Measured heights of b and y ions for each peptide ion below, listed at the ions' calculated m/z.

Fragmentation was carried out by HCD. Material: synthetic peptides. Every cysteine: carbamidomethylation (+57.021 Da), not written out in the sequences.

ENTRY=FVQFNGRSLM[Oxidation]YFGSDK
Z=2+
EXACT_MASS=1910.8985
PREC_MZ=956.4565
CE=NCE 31
peak;mz;height;ion
1;147.113;36;y1
2;247.144;28;b2
3;262.140;42;y2
4;349.172;34;y3
5;375.203;41;b3
6;406.193;100;y4
7;553.262;46;y5
8;598.798;9;b10^2
9;716.325;44;y6
10;769.359;8;y13^2
11;833.388;32;y14^2
12;849.437;8;b7
13;863.360;8;y7
14;936.469;6;b8
15;1049.553;31;b9
16;1196.588;27;b10
17;1276.599;10;y11
18;1359.651;7;b11
19;1390.642;7;y12
20;1537.710;6;y13

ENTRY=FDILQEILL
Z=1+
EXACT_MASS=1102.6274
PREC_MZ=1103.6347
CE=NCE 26
peak;mz;height;ion
1;245.186;3;y2
2;376.187;30;b3
3;489.271;19;b4
4;615.371;6;y5
5;617.329;19;b5
6;746.372;100;b6
7;859.456;76;b7
8;972.540;28;b8

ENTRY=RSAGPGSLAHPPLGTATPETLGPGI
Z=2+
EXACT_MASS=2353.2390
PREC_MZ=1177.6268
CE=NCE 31
peak;mz;height;ion
1;286.176;14;y3
2;343.198;11;y4
3;456.282;4;y5
4;621.341;6;b13^2
5;649.852;3;b14^2
6;726.389;5;b8
7;735.894;5;b16^2
8;783.425;14;y8
9;786.418;15;b17^2
10;797.426;15;b9
11;884.472;3;y9
12;899.466;15;b19^2
13;934.485;100;b10
14;949.990;15;b20^2
15;1006.532;14;b21^2
16;1031.538;4;b11
17;1035.042;18;b22^2
18;1083.569;3;b23^2
19;1113.579;6;y12
20;1420.768;30;y15
21;1571.829;8;b17

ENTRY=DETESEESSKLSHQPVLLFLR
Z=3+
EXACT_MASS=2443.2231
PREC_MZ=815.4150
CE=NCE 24
peak;mz;height;ion
1;175.119;10;y1
2;245.077;28;b2
3;346.124;13;b3
4;429.284;11;y7^2
5;605.359;9;y10^2
6;661.901;10;y11^2
7;730.313;20;b13^2
8;794.342;100;b14^2
9;812.980;23;y14^2
10;857.561;85;y7
11;877.502;27;y15^2
12;942.023;20;y16^2
13;985.539;69;y17^2
14;1050.060;24;y18^2
15;1100.584;20;y19^2

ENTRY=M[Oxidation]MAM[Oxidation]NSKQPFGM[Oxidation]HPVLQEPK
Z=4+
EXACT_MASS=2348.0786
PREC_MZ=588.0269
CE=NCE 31
peak;mz;height;ion
1;147.113;8;y1
2;244.166;51;y2
3;279.083;13;b2
4;350.120;9;b3
5;373.208;3;y3
6;405.740;38;y7^2
7;465.908;19;y12^3
8;474.269;4;y8^2
9;477.696;5;b8^2
10;501.267;4;y4
11;551.292;3;y14^3
12;576.298;16;y10^2
13;614.351;13;y5
14;618.317;7;y16^3
15;649.832;13;y11^2
16;667.329;18;y17^3
17;691.008;39;y18^3
18;698.231;5;b6
19;698.358;100;y12^2
20;734.688;13;y19^3
21;762.387;5;y13^2
22;810.472;35;y7
23;826.326;6;b7
24;947.531;4;y8

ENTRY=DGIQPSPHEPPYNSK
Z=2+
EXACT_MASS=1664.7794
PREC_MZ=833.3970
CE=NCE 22
peak;mz;height;ion
1;286.140;29;b3
2;414.198;37;b4
3;598.283;10;b6
4;626.801;49;y11^2
5;690.831;33;y12^2
6;705.357;83;y6
7;775.884;100;y14^2
8;834.399;74;y7
9;961.437;67;b9
10;1068.511;25;y9
11;1252.596;84;y11

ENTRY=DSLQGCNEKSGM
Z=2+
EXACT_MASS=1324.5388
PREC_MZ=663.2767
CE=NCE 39
peak;mz;height;ion
1;150.058;63;y1
2;203.066;71;b2
3;207.080;34;y2
4;294.112;15;y3
5;316.150;22;b3
6;413.165;2;y7^2
7;422.207;100;y4
8;444.209;4;b4
9;501.230;5;b5
10;551.249;26;y5
11;665.292;20;y6
12;825.323;12;y7
13;882.344;55;y8
14;904.346;2;b8
15;1010.403;6;y9